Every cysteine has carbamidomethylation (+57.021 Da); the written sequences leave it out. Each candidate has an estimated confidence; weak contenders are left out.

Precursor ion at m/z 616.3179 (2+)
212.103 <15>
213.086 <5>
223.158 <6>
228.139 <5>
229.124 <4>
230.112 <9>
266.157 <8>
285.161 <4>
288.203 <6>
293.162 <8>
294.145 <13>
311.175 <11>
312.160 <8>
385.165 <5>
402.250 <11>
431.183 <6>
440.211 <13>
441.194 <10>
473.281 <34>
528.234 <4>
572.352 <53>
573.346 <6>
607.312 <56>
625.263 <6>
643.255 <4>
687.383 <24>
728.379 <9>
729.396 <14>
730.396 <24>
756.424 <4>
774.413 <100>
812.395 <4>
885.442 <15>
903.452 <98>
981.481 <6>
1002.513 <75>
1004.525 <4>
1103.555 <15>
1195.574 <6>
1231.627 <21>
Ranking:
1) QTVESDVANLR, almost certain
Theoretical neutral mass: 1230.6204 Da; Intensity explained: 81%; Backbone bonds with an ion: 9 of 10; Order not fixed by the main ion series: L10-R11
Assignments:
y2 288.203
y3 402.250
y4 473.281
y5 572.352
y6 687.383
y7 774.413
y8 903.452
y9 1002.513
y10 1103.555
b2 230.112
y8-H2O 885.442
b2-H2O 212.103
b2-NH3 213.086
b3-H2O 311.175
b3-NH3 312.160
b4-H2O 440.211
b4-NH3 441.194
b5-NH3 528.234
b6-NH3 643.255
b8-H2O 812.395
precursor-H2O++ 607.312
precursor 1231.627

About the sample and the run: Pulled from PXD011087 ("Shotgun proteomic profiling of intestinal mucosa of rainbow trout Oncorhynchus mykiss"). The sample originates from Oncorhynchus mykiss. The sample: material: posterior intestinal mucosa; treatment: Yersinia ruckeri biotype 2 (A7959-11) bath exposure; time: 3 days post exposure; extract: FASP tryptic digest. Proteins were cut into peptides with trypsin. Acquisition instrument: TripleTOF 5600.